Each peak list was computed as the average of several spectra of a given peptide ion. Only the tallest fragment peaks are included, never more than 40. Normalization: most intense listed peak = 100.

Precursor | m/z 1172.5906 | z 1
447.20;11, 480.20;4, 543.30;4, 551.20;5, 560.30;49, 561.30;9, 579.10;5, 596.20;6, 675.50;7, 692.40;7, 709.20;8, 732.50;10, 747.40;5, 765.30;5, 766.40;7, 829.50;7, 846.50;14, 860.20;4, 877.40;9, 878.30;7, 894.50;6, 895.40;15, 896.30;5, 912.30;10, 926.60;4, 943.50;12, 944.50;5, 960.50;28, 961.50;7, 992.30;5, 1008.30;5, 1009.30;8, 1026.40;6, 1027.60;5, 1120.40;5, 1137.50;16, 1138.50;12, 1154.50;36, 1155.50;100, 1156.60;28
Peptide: VLNNGDLGENK (confident)
Mods: none | Chemical formula: C48H81N15O19 | Calculated monoisotopic mass: 1171.5833 Da | Intensity explained: 59% | Bond coverage: 6 of 10 | From protein: Pyruvate kinase I (pykF, P0AD61) | Species: Escherichia coli | Order taken from the database: V1-L2, G5-D6, G8-E9, N10-K11
Peaks accounted for:
y4: 447.20
y5: 560.30
y5+i: 561.30
y7: 732.50
y8: 846.50
b9-H2O: 894.50
b9: 912.30
y9-NH3: 943.50
y9-NH3+i: 944.50
y9: 960.50
y9+i: 961.50
precursor-H2O: 1154.50
precursor-NH3: 1155.50

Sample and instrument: Sample source (organism): Escherichia coli. Frag. method: CID. Fragment m/z values are accurate only to about 0.5.